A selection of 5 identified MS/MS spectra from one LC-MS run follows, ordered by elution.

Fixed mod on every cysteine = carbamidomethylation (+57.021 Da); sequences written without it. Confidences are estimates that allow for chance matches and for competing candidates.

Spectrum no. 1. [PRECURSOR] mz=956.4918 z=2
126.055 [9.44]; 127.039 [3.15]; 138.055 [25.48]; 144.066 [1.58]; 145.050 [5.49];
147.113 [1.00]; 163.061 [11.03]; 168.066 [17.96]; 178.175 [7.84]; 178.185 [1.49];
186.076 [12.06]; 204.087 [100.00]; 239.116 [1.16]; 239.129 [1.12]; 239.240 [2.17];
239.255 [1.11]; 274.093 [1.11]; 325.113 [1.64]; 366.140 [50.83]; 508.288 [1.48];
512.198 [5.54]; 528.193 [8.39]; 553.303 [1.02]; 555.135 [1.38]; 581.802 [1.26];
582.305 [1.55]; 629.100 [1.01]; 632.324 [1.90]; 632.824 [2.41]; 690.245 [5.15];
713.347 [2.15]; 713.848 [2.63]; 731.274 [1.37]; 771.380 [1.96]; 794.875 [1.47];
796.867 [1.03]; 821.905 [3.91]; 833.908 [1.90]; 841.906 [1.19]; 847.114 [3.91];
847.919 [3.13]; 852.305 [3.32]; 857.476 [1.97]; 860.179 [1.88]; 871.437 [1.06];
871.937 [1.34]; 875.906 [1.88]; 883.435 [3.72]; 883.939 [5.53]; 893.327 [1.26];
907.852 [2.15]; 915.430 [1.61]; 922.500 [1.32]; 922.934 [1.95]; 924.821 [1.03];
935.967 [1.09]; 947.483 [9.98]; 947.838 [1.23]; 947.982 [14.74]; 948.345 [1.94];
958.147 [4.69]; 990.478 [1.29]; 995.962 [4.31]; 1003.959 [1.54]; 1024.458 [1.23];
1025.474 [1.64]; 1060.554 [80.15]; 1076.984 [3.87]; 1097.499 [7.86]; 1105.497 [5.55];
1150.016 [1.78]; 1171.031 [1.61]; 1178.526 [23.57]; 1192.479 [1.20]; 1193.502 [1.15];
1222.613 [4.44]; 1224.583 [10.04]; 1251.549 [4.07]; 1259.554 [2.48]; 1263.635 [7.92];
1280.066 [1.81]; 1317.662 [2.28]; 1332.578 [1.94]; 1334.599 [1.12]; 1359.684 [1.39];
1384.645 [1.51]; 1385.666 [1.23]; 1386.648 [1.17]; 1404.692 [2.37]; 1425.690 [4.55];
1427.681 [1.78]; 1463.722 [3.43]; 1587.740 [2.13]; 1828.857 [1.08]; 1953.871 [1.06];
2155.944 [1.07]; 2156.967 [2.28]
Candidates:
- AVVTHSSGNHGQALTYAAK - 0.90
Chemical formula: C82H130N26O27
Measured neutral mass: 1910.969 Da
Assignments: 147.113 -> y1 | 553.303 -> y5 | 922.500 -> y9 | 1317.662 -> y13 | 1404.692 -> y14 | 771.380 -> y15++ | 821.905 -> y16++ | 871.437 -> y17++ | 508.288 -> b5 | 990.478 -> b10 | 1359.684 -> b14 | 847.919 -> b17++ | 883.435 -> b18++ | 947.483 -> precursor-H2O++ | 947.982 -> precursor-NH3++ | 871.937 -> y17++ iso1 | 883.939 -> b18++ iso1

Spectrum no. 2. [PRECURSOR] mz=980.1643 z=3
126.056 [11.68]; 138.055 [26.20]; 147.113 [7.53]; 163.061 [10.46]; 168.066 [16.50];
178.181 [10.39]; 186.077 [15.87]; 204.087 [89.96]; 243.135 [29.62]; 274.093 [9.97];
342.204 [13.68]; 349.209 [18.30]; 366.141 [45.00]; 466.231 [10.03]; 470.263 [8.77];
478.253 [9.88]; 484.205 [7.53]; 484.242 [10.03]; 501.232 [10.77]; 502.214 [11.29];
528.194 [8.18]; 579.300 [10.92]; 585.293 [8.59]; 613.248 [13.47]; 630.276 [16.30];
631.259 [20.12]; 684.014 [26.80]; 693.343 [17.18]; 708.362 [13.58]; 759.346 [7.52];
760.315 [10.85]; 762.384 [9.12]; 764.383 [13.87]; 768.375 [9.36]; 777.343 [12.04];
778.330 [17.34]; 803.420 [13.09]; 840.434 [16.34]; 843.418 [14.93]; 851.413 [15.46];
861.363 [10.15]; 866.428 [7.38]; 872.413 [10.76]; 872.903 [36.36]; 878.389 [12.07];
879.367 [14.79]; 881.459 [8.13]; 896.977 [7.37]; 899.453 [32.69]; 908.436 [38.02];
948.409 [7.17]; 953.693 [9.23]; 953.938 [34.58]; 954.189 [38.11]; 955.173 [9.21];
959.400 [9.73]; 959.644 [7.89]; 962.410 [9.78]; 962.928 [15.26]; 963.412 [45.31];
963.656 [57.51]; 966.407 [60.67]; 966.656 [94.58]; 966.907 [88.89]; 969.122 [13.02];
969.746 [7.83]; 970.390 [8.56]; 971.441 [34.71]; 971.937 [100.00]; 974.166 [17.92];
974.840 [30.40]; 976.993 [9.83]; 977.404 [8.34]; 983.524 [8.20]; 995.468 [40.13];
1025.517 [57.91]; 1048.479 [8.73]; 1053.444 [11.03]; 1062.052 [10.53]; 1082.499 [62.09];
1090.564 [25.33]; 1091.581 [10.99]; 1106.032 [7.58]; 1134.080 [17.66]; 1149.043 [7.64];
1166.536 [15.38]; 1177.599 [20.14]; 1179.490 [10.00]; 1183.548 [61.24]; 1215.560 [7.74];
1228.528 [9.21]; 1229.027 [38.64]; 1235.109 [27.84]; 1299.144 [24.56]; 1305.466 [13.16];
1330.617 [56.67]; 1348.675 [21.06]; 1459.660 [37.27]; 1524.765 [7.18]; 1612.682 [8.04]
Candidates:
- IEVQDSSGGTTALRPSASTQALSSSVSSSK - 0.90
Chemical formula: C119H204N36O50
Measured neutral mass: 2937.471 Da
Assignments: 147.113 -> y1 | 768.375 -> y8 | 881.459 -> y9 | 762.384 -> y16++ | 840.434 -> y17++ | 896.977 -> y18++ | 1062.052 -> y22++ | 1090.564 -> y23++ | 1134.080 -> y24++ | 1177.599 -> y25++ | 1235.109 -> y26++ | 1299.144 -> y27++ | 866.428 -> y27+++ | 1348.675 -> y28++ | 899.453 -> y28+++ | 243.135 -> b2 | 342.204 -> b3 | 470.263 -> b4 | 585.293 -> b5 | 708.362 -> b14++ | 974.166 -> precursor-H2O+++
Probable second peptide in the scan: SENGLEFTSSGSANTETTK [z=2] - 349.209 -> y3 | 478.253 -> y4 | 501.232 -> b5 | 579.300 -> y5 | 630.276 -> b6 | 693.343 -> y6 | 764.383 -> y7 | 777.343 -> b7 | 851.413 -> y8 | 878.389 -> b8 | 908.436 -> y9 | 995.468 -> y10 | 1082.499 -> y11 | 1183.548 -> y12 | 1330.617 -> y13 | 1459.660 -> y14

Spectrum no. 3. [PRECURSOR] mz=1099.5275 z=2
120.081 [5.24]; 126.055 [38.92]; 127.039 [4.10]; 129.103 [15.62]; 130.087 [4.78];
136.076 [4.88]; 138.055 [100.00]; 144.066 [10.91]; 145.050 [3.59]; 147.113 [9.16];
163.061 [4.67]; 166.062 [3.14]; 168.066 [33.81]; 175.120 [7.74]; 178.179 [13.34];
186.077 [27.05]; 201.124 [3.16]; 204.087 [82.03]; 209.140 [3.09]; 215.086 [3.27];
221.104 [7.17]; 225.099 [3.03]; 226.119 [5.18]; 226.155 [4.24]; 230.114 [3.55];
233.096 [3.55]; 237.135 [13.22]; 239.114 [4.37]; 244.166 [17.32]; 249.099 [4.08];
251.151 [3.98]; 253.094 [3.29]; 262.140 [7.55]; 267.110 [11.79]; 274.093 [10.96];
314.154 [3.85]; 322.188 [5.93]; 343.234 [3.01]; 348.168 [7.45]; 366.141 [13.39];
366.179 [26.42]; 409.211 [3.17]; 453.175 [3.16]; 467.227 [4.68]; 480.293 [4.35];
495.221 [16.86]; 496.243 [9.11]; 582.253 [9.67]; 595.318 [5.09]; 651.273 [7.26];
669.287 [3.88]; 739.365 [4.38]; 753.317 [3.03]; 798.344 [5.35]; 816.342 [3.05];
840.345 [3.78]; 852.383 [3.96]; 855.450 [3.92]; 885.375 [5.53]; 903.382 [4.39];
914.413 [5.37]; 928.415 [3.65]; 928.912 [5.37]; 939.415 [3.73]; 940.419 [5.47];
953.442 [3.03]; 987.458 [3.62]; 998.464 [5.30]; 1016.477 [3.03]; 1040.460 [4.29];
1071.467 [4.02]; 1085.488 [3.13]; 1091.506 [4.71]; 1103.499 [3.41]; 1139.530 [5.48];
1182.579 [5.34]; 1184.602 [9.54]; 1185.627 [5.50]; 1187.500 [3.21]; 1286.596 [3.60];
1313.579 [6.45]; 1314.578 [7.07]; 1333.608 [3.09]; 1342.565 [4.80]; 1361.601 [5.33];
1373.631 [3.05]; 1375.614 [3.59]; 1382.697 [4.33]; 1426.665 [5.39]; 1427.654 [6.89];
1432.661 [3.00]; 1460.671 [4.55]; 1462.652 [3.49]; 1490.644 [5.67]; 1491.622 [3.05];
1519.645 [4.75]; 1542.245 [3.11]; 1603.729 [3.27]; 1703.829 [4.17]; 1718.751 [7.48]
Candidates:
- DLHESSFSLSGSQIDDHVPK - 0.99
Chemical formula: C94H144N26O35
Measured neutral mass: 2197.040 Da
Assignments: 147.113 -> y1 | 244.166 -> y2 | 343.234 -> y3 | 480.293 -> y4 | 595.318 -> y5 | 1182.579 -> y11 | 1382.697 -> y13 | 1703.829 -> y16 | 366.179 -> b3 | 495.221 -> b4 | 582.253 -> b5 | 669.287 -> b6 | 903.382 -> b8 | 1016.477 -> b9 | 1103.499 -> b10 | 1375.614 -> b13 | 1603.729 -> b15 | 1718.751 -> b16 | 928.415 -> b17++ | 129.103 -> y1-H2O | 130.087 -> y1-NH3 | 226.155 -> y2-H2O | 348.168 -> b3-H2O | 651.273 -> b6-H2O | 798.344 -> b7-H2O | 885.375 -> b8-H2O | 998.464 -> b9-H2O | 1085.488 -> b10-H2O | 201.124 -> a2 | 467.227 -> a4 | 120.081 -> Imm-F | 928.912 -> b17++ iso1

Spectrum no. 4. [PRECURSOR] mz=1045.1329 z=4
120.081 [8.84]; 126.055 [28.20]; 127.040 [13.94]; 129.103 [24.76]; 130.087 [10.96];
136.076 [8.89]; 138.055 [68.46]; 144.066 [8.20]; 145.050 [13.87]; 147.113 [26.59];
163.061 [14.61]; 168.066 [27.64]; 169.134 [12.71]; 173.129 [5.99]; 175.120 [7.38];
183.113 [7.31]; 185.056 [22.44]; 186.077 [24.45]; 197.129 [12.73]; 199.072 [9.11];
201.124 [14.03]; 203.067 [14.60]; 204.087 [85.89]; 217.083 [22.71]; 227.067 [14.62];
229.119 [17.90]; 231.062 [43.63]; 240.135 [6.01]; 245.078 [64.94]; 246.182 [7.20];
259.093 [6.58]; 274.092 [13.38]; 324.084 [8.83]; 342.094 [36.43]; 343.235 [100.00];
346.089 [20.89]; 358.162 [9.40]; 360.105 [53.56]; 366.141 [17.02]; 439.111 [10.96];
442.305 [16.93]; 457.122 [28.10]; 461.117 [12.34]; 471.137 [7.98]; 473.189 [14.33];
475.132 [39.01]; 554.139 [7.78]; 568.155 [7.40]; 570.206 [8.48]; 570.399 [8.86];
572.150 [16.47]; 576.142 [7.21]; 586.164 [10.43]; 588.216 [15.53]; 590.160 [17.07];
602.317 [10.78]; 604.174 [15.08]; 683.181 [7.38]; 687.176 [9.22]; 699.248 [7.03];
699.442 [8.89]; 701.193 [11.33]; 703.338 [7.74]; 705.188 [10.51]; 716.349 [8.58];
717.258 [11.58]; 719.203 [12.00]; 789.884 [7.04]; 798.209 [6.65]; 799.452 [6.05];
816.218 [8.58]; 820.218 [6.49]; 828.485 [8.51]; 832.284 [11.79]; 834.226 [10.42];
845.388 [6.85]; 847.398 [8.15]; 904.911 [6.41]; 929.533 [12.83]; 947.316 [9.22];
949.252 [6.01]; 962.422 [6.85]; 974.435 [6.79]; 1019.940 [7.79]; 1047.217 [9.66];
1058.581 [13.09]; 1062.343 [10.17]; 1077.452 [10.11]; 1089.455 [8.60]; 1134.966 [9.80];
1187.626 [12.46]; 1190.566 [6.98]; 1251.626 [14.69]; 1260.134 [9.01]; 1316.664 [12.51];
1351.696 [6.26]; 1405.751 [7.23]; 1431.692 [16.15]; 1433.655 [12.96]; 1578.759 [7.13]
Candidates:
- LDEDDEDDDEDDEDDEDDDDDDFDEEETEEKVPVK - 0.99
Chemical formula: C164H233N37O91
Measured neutral mass: 4176.502 Da
Assignments: 147.113 -> y1 | 246.182 -> y2 | 343.235 -> y3 | 442.305 -> y4 | 570.399 -> y5 | 699.442 -> y6 | 828.485 -> y7 | 929.533 -> y8 | 1058.581 -> y9 | 1187.626 -> y10 | 1316.664 -> y11 | 1431.692 -> y12 | 716.349 -> y12++ | 1578.759 -> y13 | 789.884 -> y13++ | 847.398 -> y14++ | 904.911 -> y15++ | 962.422 -> y16++ | 1019.940 -> y17++ | 1077.452 -> y18++ | 1134.966 -> y19++ | 229.119 -> b2 | 358.162 -> b3 | 473.189 -> b4 | 588.216 -> b5 | 717.258 -> b6 | 832.284 -> b7 | 947.316 -> b8 | 1062.343 -> b9 | 129.103 -> y1-H2O | 130.087 -> y1-NH3 | 570.206 -> b5-H2O | 699.248 -> b6-H2O | 201.124 -> a2 | 342.094 -> internal DED-H2O | 346.089 -> internal DDD | 360.105 -> internal DED | 461.117 -> internal DDDD | 475.132 -> internal DEDD | 120.081 -> Imm-F

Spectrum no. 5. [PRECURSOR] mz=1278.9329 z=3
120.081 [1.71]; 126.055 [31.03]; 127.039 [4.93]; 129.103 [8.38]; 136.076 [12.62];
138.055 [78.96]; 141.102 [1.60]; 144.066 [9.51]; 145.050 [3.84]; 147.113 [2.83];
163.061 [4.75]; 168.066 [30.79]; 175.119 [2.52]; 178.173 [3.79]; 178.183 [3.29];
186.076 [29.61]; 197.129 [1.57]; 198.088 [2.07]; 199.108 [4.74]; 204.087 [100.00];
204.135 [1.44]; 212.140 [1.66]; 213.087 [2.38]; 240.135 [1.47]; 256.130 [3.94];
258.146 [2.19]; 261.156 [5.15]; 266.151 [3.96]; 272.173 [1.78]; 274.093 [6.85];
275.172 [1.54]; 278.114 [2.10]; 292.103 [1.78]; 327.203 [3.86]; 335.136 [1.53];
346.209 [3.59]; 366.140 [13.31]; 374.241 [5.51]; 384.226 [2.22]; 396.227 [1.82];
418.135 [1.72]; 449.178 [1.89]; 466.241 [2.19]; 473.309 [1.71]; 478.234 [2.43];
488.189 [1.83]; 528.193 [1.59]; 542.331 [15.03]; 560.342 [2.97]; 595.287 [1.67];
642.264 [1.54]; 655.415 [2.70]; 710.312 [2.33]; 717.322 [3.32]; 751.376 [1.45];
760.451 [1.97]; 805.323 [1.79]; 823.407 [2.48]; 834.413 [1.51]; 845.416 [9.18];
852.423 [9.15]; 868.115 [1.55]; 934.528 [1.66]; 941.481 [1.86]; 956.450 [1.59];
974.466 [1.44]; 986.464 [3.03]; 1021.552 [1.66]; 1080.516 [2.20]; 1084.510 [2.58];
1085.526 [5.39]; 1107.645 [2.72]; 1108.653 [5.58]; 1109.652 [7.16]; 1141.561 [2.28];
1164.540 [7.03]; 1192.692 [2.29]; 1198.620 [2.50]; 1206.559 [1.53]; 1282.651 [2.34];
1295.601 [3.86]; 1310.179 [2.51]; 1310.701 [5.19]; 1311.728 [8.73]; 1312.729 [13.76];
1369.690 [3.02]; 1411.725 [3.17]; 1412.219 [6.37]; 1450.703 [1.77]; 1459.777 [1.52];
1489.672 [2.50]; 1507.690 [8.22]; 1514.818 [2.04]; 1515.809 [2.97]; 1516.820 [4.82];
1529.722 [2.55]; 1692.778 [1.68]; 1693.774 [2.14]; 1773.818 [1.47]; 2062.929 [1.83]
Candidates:
- ALEAAASHTPMGSAPDPPAPDSAYCSSSSSSSSLSVLGGK - 0.90
Chemical formula: C159H252N44O62S2
Measured neutral mass: 3833.777 Da
Assignments: 147.113 -> y1 | 204.135 -> y2 | 261.156 -> y3 | 374.241 -> y4 | 473.309 -> y5 | 560.342 -> y6 | 934.528 -> y10 | 1021.552 -> y11 | 1282.651 -> y14 | 1369.690 -> y15 | 1529.722 -> y16 | 1692.778 -> y17 | 2062.929 -> y21 | 1164.540 -> y24++ | 751.376 -> b8 | 852.423 -> b9 | 1080.516 -> b11 | 1295.601 -> b14 | 1507.690 -> b16 | 129.103 -> y1-H2O | 542.331 -> y6-H2O | 655.415 -> y7-H2O | 834.413 -> b9-H2O | 466.241 -> b10-H2O++ | 1206.559 -> b13-H2O | 1489.672 -> b16-H2O | 136.076 -> Imm-Y | 1693.774 -> y17 iso1

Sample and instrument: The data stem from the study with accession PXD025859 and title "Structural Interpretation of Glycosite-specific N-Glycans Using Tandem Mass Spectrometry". The study develops StrucGP, an algorithm for interpreting site-specific N-glycan structures on intact glycopeptides from tandem mass spectra. Intact glycopeptides from mouse brain, Drosophila cells and a mixture of four standard glycoproteins were analysed, using different combinations of desalting and enrichment columns and exoglycosidase digestions (sialidase, fucosidase, hexosaminidase, galactosidase) to validate the structure assignments. Sample conditions: organism: Mus musculus; material: brain; treatment: untreated; extract: MAX glycopeptide enrichment. Proteolytic enzyme: trypsin. Instrument: Orbitrap Fusion Lumos; fragmentation: HCD.